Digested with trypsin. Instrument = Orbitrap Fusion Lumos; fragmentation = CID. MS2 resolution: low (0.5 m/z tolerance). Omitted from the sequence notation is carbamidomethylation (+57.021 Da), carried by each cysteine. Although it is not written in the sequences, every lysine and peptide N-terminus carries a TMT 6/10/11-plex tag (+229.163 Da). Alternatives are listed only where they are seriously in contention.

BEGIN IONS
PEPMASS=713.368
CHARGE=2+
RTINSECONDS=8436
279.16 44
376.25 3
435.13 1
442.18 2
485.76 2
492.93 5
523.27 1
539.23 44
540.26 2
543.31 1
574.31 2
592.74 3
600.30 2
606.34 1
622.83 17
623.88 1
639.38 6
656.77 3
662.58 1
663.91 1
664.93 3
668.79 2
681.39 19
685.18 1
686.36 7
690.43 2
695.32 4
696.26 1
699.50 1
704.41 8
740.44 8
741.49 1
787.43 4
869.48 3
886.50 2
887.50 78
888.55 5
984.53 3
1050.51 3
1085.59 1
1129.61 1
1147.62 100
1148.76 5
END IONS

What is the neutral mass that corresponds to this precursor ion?
Applying (m/z − 1.00728) × 2 yields 1424.721 Da.

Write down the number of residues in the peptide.
It contains 9 residues.

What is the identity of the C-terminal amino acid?
Tyrosine, written Y.

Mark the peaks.
279.16 is y(2), 442.18 is y(3), 539.23 is y(4), 639.38 is b(3), 686.36 is y(5), 704.41 is p-18^2, 740.44 is b(4), 741.49 is b(4) 13C, 787.43 is y(6), 869.48 is b(5)-18, 887.50 is b(5), 888.55 is b(5) 13C, 984.53 is b(6), 1129.61 is b(7)-18, 1147.62 is b(7), 1148.76 is b(7) 13C

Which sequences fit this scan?
YFVTFPYPY (99%)

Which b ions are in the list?
b3, b4, b5, b6 and b7.

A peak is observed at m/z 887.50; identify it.
m/z 887.50, ion b(5), the first 5 residues (YFVTF), charge 1+.

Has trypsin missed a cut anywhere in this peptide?
Zero.